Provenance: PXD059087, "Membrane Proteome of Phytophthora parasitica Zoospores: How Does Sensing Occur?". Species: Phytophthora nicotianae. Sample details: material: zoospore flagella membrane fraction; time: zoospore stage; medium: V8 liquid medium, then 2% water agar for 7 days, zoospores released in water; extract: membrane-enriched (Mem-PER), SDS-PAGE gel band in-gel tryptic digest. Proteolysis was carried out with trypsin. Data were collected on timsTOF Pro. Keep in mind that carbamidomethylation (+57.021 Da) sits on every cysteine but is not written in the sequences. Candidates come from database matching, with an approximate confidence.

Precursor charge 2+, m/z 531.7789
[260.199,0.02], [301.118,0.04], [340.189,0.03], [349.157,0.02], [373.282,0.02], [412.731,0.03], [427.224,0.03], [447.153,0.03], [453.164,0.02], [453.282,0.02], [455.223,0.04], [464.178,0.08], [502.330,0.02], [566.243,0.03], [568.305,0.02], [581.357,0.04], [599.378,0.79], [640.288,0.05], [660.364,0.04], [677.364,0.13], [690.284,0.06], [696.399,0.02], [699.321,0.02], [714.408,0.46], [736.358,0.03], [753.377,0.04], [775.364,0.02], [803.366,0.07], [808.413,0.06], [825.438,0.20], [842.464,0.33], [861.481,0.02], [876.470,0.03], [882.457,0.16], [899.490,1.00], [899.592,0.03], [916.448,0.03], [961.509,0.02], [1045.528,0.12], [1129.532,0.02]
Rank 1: YGQDPEILK
Confidence in the match: very strong
Alternatives: none in contention
Modified residues: none
Elemental formula: C48H75N11O16
Theoretical neutral mass: 1061.5393 Da
Matched intensity: 82%
Backbone bonds with an ion: 8 of 8
Stretches of unproven order: none
What each peak is: 260.20: y2 | 373.28: y3 | 502.33: y4 | 599.38: y5 | 714.41: y6 | 842.46: y7 | 899.49: y8 | 349.16: b3 | 464.18: b4 | 690.28: b6 | 803.37: b7 | 916.45: b8 | 581.36: y5-H2O | 696.40: y6-H2O | 825.44: y7-NH3 | 412.73: y7-H2O++ | 882.46: y8-NH3 | 447.15: b4-NH3 | 775.36: a7 | 301.12: internal GQD | 340.19: internal PEI